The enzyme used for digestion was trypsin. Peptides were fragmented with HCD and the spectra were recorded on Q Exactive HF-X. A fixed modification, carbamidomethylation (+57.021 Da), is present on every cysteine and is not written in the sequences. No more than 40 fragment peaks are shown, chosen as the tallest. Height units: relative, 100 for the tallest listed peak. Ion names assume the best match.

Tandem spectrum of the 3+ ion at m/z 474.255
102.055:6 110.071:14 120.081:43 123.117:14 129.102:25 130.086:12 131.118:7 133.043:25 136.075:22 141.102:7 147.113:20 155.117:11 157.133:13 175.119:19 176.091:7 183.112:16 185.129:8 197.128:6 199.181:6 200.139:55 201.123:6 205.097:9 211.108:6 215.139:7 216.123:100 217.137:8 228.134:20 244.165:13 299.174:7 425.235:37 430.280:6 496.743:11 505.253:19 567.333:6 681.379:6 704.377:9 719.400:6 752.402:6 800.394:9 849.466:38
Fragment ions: 175.119 -> y1, 430.280 -> y4, 567.333 -> y5, 681.379 -> y6, 752.402 -> y7, 849.466 -> y8, 425.235 -> y8(2+), 505.253 -> y9(2+), 228.134 -> b2, 299.174 -> b3, 496.743 -> y9-NH3(2+), 211.108 -> b2-NH3, 200.139 -> a2, 110.071 -> immonium H, 133.043 -> immonium C(cam)
Peptide: NLALCPANHAAIR, probability 0.99
Molecular formula: C60H101N21O17S; Matched intensity: 42%; Cleavages seen: 9 of 12; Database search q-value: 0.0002; Residues the ladder does not order: N1-L2, A10-I12